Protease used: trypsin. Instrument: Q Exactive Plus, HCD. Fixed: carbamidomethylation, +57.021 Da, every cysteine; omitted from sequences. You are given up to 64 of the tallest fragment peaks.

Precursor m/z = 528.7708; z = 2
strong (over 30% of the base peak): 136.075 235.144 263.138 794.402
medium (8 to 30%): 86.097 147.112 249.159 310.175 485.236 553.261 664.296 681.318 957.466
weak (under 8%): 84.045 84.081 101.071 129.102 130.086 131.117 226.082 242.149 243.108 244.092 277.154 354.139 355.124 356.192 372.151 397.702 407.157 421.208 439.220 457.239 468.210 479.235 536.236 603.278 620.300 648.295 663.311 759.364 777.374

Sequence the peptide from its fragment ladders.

The neutral mass calculated from the precursor m/z 528.7708 and charge 2+ is 1055.527 Da.

y series, C-terminal residue first, counted from water plus a proton (19.018):
y1 147.112: +128.094 = K
y2 310.175: +163.063 = Y
y3 439.220: +129.045 = E
y4 553.261: +114.041 = N
y5 681.318: +128.057 = Q
y6 794.402: +113.084 = L/I
y7 957.466: +163.064 = Y
Going from the last y ion to the whole peptide (MH+): 99.07 = V

VYLQNEYK is the matched peptide, and its calculated mass is 1055.529 Da. The ladders do not distinguish L from I.

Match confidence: very strong, 99%
What each peak is: imm(E-18) at 84.045, imm(K-17) at 84.081, imm(L/I) at 86.097, imm(Q) at 101.071, y1-18 at 129.102, y1-17 at 130.086, imm(Y) at 136.075, y1 at 147.112, NE-18 internal at 226.082, a2 at 235.144, LQ internal at 242.149, QN internal at 243.108, NE internal at 244.092, YL-28 internal at 249.159, b2 at 263.138, YL internal at 277.154, y2 at 310.175, QNE-18 internal at 354.139, LQN internal at 356.192, QNE internal at 372.151, y6(2+) at 397.702, NEY internal at 407.157, y3-18 at 421.208, y3 at 439.220, y7(2+) at 479.235, LQNE internal at 485.236, y4-17 at 536.236, y4 at 553.261, y5-18 at 663.311, y5-17 at 664.296, y5 at 681.318, y6-17 at 777.374, y6 at 794.402, y7 at 957.466